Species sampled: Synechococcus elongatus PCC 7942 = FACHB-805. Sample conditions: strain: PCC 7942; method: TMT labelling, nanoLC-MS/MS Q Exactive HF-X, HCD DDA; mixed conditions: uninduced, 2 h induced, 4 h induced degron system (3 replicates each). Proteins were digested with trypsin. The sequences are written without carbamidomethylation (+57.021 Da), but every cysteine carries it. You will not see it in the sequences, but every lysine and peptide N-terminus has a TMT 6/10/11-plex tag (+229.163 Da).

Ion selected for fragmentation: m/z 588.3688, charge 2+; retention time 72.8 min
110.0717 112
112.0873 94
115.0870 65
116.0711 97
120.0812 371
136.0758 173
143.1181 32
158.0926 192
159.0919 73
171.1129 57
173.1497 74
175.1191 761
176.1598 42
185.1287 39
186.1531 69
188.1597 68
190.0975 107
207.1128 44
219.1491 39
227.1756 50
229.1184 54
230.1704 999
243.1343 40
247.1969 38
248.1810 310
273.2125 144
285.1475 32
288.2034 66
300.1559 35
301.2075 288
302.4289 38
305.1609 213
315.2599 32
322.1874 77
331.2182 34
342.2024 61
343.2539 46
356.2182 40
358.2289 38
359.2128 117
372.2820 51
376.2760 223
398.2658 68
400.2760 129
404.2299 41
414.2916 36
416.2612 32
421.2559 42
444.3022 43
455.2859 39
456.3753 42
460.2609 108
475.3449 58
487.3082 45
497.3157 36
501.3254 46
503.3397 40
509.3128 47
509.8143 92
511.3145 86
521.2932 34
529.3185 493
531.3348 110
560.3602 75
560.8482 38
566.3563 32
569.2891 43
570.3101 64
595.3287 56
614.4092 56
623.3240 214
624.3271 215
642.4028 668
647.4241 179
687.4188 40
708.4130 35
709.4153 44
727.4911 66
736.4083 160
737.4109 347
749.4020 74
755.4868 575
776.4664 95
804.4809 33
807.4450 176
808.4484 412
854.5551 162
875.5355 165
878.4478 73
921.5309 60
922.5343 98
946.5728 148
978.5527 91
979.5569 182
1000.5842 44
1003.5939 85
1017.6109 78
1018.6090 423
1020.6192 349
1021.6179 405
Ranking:
- AVELLVFR - 0.99
Share of listed intensity explained: 46%
Backbone bonds with an ion: 7 of 7
Peak identities: [(112.0873, "imm. R-NH3"), (120.0812, "imm. F"), (158.0926, "y1-NH3"), (175.1191, "y1"), (230.1704, "tag ion"), (273.2125, "a1"), (301.2075, "b1"), (305.1609, "y2-NH3"), (322.1874, "y2"), (342.2024, "int. VEL"), (356.2182, "int. ELL"), (372.2820, "a2"), (400.2760, "b2"), (404.2299, "y3-NH3"), (421.2559, "y3"), (455.2859, "int. VELL"), (501.3254, "a3"), (529.3185, "b3"), (614.4092, "a4"), (642.4028, "b4"), (647.4241, "y5"), (727.4911, "a5"), (755.4868, "b5"), (776.4664, "y6"), (854.5551, "b6"), (875.5355, "y7")]